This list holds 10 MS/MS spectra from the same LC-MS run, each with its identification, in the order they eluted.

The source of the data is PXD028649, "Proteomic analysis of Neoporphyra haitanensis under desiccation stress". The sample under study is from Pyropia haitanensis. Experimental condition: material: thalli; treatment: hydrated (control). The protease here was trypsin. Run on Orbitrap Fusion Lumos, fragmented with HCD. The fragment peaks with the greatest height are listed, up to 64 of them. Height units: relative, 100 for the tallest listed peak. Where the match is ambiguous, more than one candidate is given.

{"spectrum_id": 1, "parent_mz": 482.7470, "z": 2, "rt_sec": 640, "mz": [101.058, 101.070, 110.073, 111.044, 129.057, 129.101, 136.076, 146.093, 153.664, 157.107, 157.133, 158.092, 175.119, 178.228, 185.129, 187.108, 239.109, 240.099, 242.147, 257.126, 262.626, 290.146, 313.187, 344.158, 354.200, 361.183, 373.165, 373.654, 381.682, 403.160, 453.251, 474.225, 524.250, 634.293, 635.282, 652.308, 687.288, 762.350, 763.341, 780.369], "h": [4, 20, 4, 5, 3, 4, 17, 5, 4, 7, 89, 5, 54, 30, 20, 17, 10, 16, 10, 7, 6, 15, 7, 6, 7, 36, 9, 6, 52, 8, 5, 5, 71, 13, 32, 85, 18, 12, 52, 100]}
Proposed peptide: ALQQYADR
Reliability: firm, 99%
Formula: C41H65N13O14 | Protein: Uncharacterized protein (I4F81_004135, A0ACC3BV56) | Location: 92-99
Identified fragments: {"175.12": "y1", "290.15": "y2", "361.18": "y3", "524.25": "y4", "262.63": "y4²⁺", "652.31": "y5", "780.37": "y6", "185.13": "b2", "313.19": "b3", "157.11": "y1-H2O", "158.09": "y1-NH3", "344.16": "y3-NH3", "634.29": "y5-H2O", "635.28": "y5-NH3", "762.35": "y6-H2O", "763.34": "y6-NH3", "381.68": "y6-H2O²⁺", "157.13": "a2", "474.23": "precursor-NH3²⁺", "257.13": "int(QQ)", "101.07": "imm. Q", "136.08": "imm. Y"}

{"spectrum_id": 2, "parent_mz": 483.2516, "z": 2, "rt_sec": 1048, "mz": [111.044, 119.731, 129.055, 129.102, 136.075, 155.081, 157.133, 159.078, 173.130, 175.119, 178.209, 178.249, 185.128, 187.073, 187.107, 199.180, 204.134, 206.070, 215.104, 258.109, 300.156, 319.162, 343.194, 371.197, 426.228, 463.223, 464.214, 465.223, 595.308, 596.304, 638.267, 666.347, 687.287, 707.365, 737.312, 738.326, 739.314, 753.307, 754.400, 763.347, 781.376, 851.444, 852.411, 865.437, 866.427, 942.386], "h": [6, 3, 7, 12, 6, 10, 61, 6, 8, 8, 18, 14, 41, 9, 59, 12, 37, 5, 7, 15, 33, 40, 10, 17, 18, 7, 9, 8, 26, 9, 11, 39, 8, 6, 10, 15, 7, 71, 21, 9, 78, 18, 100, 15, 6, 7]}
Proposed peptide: IADAIYDGK
Reliability: firm, 99%
Formula: C43H68N10O15
Identified fragments: {"204.13": "y2", "319.16": "y3", "595.31": "y5", "666.35": "y6", "781.38": "y7", "852.41": "y8", "185.13": "b2", "300.16": "b3", "371.20": "b4", "129.10": "y1-H2O", "187.11": "y2-NH3", "464.21": "y4-H2O", "157.13": "a2", "159.08": "int(AD-CO)", "187.07": "int(AD)", "258.11": "int(ADA)", "463.22": "int(DAIY)", "136.08": "imm. Y"}

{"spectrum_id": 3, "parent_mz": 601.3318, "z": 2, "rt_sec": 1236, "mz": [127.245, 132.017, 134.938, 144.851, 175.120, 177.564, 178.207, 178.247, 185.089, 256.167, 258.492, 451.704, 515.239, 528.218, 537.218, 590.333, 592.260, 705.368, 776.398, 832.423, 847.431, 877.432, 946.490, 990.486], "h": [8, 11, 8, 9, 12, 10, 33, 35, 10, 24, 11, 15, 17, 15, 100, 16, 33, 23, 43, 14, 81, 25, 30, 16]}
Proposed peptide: AALVAADAASVSR
Reliability: good, 90%
Formula: C50H88N16O18 | Protein: Uncharacterized protein (I4F81_001818, A0ACC3BNZ3) | Location: 187-199
Identified fragments: {"175.12": "y1", "590.33": "y6", "705.37": "y7", "776.40": "y8", "847.43": "y9", "946.49": "y10", "256.17": "b3"}

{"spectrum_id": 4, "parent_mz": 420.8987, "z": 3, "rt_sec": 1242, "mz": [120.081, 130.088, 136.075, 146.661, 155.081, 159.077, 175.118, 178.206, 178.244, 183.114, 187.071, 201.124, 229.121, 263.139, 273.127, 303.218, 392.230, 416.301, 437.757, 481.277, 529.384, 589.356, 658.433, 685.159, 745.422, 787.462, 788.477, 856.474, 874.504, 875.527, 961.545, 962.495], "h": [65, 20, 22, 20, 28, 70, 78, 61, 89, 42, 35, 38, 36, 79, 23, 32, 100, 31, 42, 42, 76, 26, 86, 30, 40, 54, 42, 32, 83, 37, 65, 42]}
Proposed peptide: LDASSEELLKR
Reliability: firm, 99%
Formula: C53H93N15O20 | Protein: ATP synthase subunit alpha, chloroplastic (atpA, M9PQN6) | Location: 482-492
Identified fragments: {"175.12": "y1", "303.22": "y2", "416.30": "y3", "529.38": "y4", "658.43": "y5", "787.46": "y6", "874.50": "y7", "437.76": "y7²⁺", "961.55": "y8", "481.28": "y8²⁺", "229.12": "b2", "201.12": "a2", "159.08": "int(AS)", "187.07": "int(DA)"}

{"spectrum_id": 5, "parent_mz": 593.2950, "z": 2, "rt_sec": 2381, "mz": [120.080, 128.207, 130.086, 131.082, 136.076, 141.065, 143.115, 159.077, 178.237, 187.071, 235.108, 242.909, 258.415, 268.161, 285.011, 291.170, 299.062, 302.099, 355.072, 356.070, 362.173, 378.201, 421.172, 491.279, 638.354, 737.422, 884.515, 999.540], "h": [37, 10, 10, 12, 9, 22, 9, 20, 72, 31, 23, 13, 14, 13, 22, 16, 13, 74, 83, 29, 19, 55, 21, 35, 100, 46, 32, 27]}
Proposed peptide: ADDFVFISGSK
Reliability: firm, 99%
Formula: C54H80N12O18 | Protein: Uncharacterized protein (I4F81_007000, A0ACC3C289) | Location: 411-421
Identified fragments: {"291.17": "y3", "378.20": "y4", "491.28": "y5", "638.35": "y6", "737.42": "y7", "187.07": "b2", "302.10": "b3", "130.09": "y1-NH3", "159.08": "a2", "362.17": "int(DFV)", "120.08": "imm. F"}

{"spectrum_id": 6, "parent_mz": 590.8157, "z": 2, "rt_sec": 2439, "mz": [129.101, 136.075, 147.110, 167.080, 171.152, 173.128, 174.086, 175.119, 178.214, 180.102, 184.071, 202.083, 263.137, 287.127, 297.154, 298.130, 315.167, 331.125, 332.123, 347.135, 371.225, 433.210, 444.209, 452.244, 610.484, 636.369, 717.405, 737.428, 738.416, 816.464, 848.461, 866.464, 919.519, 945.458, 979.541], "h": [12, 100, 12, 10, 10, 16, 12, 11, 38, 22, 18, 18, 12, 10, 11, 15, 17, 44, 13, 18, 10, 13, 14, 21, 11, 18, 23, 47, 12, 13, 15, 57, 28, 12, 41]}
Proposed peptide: NSLETAIFSAK
Reliability: firm, 99%
Formula: C52H85N13O18
Identified fragments: {"147.11": "y1", "452.24": "y4", "636.37": "y6", "737.43": "y7", "866.46": "y8", "979.54": "y9", "202.08": "b2", "315.17": "b3", "444.21": "b4", "129.10": "y1-H2O", "848.46": "y8-H2O", "184.07": "b2-H2O", "297.15": "b3-H2O", "945.46": "b9-H2O", "174.09": "a2"}

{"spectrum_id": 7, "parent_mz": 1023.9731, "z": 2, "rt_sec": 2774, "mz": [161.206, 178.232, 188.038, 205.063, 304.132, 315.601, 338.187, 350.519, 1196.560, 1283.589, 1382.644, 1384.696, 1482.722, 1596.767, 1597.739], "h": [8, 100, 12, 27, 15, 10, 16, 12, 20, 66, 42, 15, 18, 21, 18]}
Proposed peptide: GM[Oxidation]VFDVVSGEEITEAEYR
Reliability: good, 90%
Formula: C88H135N21O33S | Protein: Uncharacterized protein (I4F81_010684, A0ACC3CDZ8) | Location: 409-426
Identified fragments: {"338.19": "y2", "1196.56": "y10", "1283.59": "y11", "1382.64": "y12", "1596.77": "y14", "205.06": "b2", "304.13": "b3"}

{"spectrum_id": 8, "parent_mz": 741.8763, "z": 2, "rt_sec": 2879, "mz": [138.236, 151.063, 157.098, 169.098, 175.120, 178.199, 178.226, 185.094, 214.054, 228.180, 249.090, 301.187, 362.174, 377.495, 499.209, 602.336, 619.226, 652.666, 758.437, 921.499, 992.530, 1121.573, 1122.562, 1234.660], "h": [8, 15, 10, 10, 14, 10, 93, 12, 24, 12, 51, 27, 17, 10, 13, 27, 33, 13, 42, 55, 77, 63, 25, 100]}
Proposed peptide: TM[Oxidation]LEAYGVWQLR
Reliability: firm, 99%
Formula: C67H103N17O19S | Protein: Uncharacterized protein (I4F81_006229, A0ACC3C100) | Location: 221-232
Identified fragments: {"175.12": "y1", "602.34": "y4", "758.44": "y6", "921.50": "y7", "992.53": "y8", "1121.57": "y9", "1234.66": "y10", "249.09": "b2", "362.17": "b3", "157.10": "int(GV)"}

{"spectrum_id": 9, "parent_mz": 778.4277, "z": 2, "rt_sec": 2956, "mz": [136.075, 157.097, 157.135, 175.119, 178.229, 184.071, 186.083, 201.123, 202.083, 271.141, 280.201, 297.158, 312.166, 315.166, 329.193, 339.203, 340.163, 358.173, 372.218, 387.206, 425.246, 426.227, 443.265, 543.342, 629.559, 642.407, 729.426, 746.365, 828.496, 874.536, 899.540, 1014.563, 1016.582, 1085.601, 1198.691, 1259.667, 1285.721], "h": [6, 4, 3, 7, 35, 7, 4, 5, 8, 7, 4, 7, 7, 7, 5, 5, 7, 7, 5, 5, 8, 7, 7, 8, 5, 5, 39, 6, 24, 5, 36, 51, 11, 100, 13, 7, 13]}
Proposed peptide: GVNSLADAVSVTLGPR
Reliability: firm, 99%
Formula: C66H114N20O23 | Protein: Uncharacterized protein (I4F81_002477, A0ACC3BPP5) | Location: 50-65
Identified fragments: {"175.12": "y1", "329.19": "y3", "729.43": "y7", "828.50": "y8", "899.54": "y9", "1014.56": "y10", "1085.60": "y11", "1198.69": "y12", "1285.72": "y13", "157.10": "b2", "271.14": "b3", "358.17": "b4", "312.17": "y3-NH3", "425.25": "y4-NH3", "340.16": "b4-H2O", "184.07": "int(NS-H2O)", "201.12": "int(SL)", "202.08": "int(NS)", "297.16": "int(NSL-H2O)", "315.17": "int(NSL)"}

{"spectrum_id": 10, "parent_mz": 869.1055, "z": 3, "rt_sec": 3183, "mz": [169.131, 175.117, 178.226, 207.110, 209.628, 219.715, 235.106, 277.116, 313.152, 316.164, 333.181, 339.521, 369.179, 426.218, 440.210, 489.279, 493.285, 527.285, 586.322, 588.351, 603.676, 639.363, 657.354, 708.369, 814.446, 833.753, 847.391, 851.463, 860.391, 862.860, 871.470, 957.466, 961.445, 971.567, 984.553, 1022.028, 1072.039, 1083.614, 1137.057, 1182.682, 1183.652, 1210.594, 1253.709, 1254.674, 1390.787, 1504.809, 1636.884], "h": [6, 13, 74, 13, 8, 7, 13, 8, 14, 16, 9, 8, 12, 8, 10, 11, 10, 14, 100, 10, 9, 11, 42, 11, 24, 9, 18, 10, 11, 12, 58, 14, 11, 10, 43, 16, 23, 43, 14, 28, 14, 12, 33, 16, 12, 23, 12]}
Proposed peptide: VSFETGAFMMGGHAVVLGPEVGVGTR
Reliability: firm, 99%
Formula: C115H181N31O34S2 | Protein: Uncharacterized protein (I4F81_009400, A0ACC3C9Y0) | Location: 58-83
Identified fragments: {"175.12": "y1", "489.28": "y5", "588.35": "y6", "814.45": "y8", "871.47": "y9", "984.55": "y10", "1083.61": "y11", "1182.68": "y12", "1253.71": "y13", "1390.79": "y14", "1504.81": "y16", "1072.04": "y22²⁺", "1137.06": "b23²⁺", "316.16": "b3-H2O"}